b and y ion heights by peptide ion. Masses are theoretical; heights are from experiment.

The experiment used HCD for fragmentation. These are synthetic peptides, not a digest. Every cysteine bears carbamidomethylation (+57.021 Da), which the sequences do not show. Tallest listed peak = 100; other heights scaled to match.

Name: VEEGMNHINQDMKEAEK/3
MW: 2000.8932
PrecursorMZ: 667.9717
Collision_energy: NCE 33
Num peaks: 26
147.113 25 y(1)
229.118 100 b(2)
276.155 15 y(2)
347.193 34 y(3)
358.161 2 b(3)
368.189 4 y(6)++
476.235 27 y(4)
546.223 2 b(5)
546.753 6 y(9)++
603.295 4 y(10)++
604.330 17 y(5)
671.825 25 y(11)++
728.846 17 y(12)++
735.371 26 y(6)
794.366 8 y(13)++
797.325 7 b(7)
822.877 46 y(14)++
850.398 15 y(7)
887.398 82 y(15)++
910.409 7 b(8)
951.920 54 y(16)++
978.456 9 y(8)
1092.499 48 y(9)
1205.583 19 y(10)
1267.537 4 b(11)
1342.642 3 y(11)

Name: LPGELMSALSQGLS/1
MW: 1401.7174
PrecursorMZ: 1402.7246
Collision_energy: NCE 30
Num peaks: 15
211.144 2 b(2)
397.208 99 b(4)
404.214 5 y(4)
491.246 7 y(5)
510.292 22 b(5)
604.330 3 y(6)
641.333 29 b(6)
728.365 18 b(7)
799.402 100 b(8)
912.486 36 b(9)
999.518 9 b(10)
1127.577 12 b(11)
1184.598 22 b(12)
1289.641 6 y(13)
1297.682 10 b(13)

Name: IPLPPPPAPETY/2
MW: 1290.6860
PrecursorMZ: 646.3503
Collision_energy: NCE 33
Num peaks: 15
182.081 51 y(1)
211.144 23 b(2)
283.129 60 y(2)
324.228 7 b(3)
412.171 2 y(3)
421.281 15 b(4)
509.224 32 y(4)
518.334 12 b(5)
615.386 7 b(6)
774.367 8 y(7)
783.476 100 b(8)
871.420 4 y(8)
968.472 5 y(9)
1009.572 26 b(10)
1110.619 8 b(11)

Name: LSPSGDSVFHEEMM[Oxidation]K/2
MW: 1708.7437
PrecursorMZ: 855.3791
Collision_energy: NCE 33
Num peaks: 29
147.113 7 y(1)
201.123 7 b(2)
294.148 10 y(2)
425.189 7 y(3)
484.204 1 y(7)++
554.231 7 y(4)
557.257 1 b(6)
577.254 3 y(9)++
634.768 2 y(10)++
643.288 1 b(12)++
663.279 6 y(11)++
683.274 9 y(5)
706.795 13 y(12)++
743.357 2 b(8)
755.321 100 y(13)++
798.837 19 y(14)++
820.333 16 y(6)
890.425 1 b(9)
967.401 17 y(7)
1027.484 2 b(10)
1066.470 4 y(8)
1153.502 8 y(9)
1156.527 2 b(11)
1268.529 3 y(10)
1285.570 2 b(12)
1325.550 6 y(11)
1412.582 8 y(12)
1416.610 2 b(13)
1509.635 7 y(13)

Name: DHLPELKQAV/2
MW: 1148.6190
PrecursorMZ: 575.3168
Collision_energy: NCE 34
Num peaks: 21
118.086 3 y(1)
189.123 2 y(2)
253.093 100 b(2)
317.182 2 y(3)
366.177 45 b(3)
392.732 1 y(7)++
417.229 1 b(7)++
445.277 5 y(4)
449.274 1 y(8)++
481.259 2 b(8)++
516.777 2 b(9)++
517.803 1 y(9)++
558.361 3 y(5)
592.273 2 b(5)
687.404 1 y(6)
705.357 3 b(6)
784.456 12 y(7)
833.452 1 b(7)
897.540 2 y(8)
961.510 1 b(8)
1032.547 1 b(9)

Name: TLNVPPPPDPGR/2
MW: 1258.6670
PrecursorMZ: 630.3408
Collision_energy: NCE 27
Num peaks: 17
175.119 1 y(1)
215.139 8 b(2)
319.666 5 y(6)++
329.182 55 b(3)
368.193 5 y(7)++
416.719 55 y(8)++
428.250 17 b(4)
466.253 1 y(9)++
525.303 2 b(5)
541.273 1 y(5)
622.356 1 b(6)
638.326 5 y(6)
735.378 12 y(7)
832.431 100 y(8)
931.488 3 b(9)
931.500 3 y(9)
1045.542 3 y(10)

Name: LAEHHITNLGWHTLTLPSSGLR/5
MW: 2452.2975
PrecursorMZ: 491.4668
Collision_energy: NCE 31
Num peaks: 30
175.119 16 y(1)
185.128 16 b(2)
216.632 3 y(4)++
226.119 3 b(4)++
288.203 7 y(2)
308.674 72 y(6)++
345.224 43 y(3)
351.190 4 b(6)++
401.714 14 b(7)++
432.257 80 y(4)
451.230 8 b(4)
458.735 21 b(8)++
470.574 7 b(12)+++
504.257 24 b(13)+++
515.277 10 b(9)++
519.289 100 y(5)
541.951 8 b(14)+++
543.788 7 b(10)++
575.634 21 b(15)+++
588.289 18 b(5)
616.341 49 y(6)
701.373 11 b(6)
705.357 19 b(12)++
755.881 16 b(13)++
802.421 4 b(7)
812.423 13 b(14)++
862.947 24 b(15)++
916.464 5 b(8)
1086.569 3 b(10)
1272.648 5 b(11)

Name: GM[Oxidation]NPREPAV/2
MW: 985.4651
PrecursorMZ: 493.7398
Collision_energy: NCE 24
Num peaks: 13
118.086 29 y(1)
189.123 11 y(2)
205.064 55 b(2)
286.176 22 y(3)
319.107 29 b(3)
391.711 8 y(7)++
399.682 7 b(7)++
435.200 68 b(8)++
572.261 7 b(5)
668.373 79 y(6)
701.304 23 b(6)
782.416 100 y(7)
869.393 41 b(8)

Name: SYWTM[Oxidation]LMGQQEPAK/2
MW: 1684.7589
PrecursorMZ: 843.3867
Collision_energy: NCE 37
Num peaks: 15
147.113 29 y(1)
218.150 17 y(2)
251.103 18 b(2)
315.203 100 y(3)
437.182 10 b(3)
444.245 9 y(4)
538.230 7 b(4)
572.304 13 y(5)
700.362 4 y(6)
757.384 48 y(7)
798.349 3 b(6)
888.424 40 y(8)
1001.508 35 y(9)
1148.544 6 y(10)
1249.592 8 y(11)

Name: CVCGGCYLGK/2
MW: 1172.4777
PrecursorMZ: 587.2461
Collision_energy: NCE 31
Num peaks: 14
147.113 7 y(1)
204.134 22 y(2)
260.106 34 b(2)
317.218 12 y(3)
420.137 9 b(3)
457.697 9 y(8)++
480.282 9 y(4)
507.231 1 y(9)++
640.312 4 y(5)
694.211 2 b(6)
697.334 8 y(6)
754.355 39 y(7)
914.386 100 y(8)
1013.454 8 y(9)

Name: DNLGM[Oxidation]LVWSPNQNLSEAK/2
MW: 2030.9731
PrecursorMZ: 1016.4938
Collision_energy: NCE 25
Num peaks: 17
147.113 1 y(1)
218.150 2 y(2)
434.225 9 y(4)
547.218 10 b(5)
660.302 16 b(6)
661.352 4 y(6)
759.371 30 b(7)
789.410 3 y(7)
845.417 7 y(15)++
901.959 4 y(16)++
945.450 17 b(8)
1000.506 51 y(9)
1032.482 13 b(9)
1087.538 77 y(10)
1273.617 100 y(11)
1372.686 24 y(12)
1485.770 14 y(13)